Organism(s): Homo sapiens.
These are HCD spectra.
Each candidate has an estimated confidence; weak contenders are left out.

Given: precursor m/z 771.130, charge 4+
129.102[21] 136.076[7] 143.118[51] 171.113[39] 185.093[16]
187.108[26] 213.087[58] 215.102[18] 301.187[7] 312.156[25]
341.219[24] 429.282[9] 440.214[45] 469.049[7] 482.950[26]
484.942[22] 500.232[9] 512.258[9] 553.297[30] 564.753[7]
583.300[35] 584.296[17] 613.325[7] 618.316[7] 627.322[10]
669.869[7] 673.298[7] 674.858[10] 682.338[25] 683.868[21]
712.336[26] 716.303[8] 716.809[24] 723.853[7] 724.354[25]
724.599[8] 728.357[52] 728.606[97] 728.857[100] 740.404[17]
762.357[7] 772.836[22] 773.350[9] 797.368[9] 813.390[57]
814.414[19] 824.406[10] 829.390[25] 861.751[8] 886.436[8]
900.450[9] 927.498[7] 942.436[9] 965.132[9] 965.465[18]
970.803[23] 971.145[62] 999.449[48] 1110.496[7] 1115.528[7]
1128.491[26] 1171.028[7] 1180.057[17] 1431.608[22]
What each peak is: 512.258 [y4], 583.300 [y5], 712.336 [y6], 813.390 [y7], 942.436 [y8], 999.449 [y9], 500.232 [y9(2+)], 1128.491 [y10], 564.753 [y10(2+)], 1431.608 [y13], 716.303 [y13(2+)], 772.836 [y14(2+)], 829.390 [y15(2+)], 824.406 [y23(3+)], 970.803 [y27(3+)], 728.357 [y27(4+)], 171.113 [b2], 129.102 [y1-H2O], 1110.496 [y10-H2O], 1171.028 [y22-NH3(2+)], 143.118 [a2], 312.156 [int. PDV], 341.219 [int. VQI], 440.214 [int. PDVQ], 553.297 [int. PDVQI], 682.338 [int. PDVQIE], 716.809 [y13(2+) 13C], 728.606 [y27(4+) 13C], 728.857 [y27(4+) 13C2], 971.145 [y27(3+) 13C]
Candidates: {"VAPDVQIEDGKGTILISSEEGETEANNHK as its M+1 isotope": "50%", "VAPDVQ[Deamidated]IEDGKGTILISSEEGETEANNHK": "40%"}
Either deamidation, or the instrument picked a heavier isotope.
Source protein: SUMO-activating enzyme subunit 2 (UBA2, Q9UBT2); Position in protein: 476-504; Organism: Homo sapiens; Precursor neutral mass: 3080.491 Da (M+1 peak)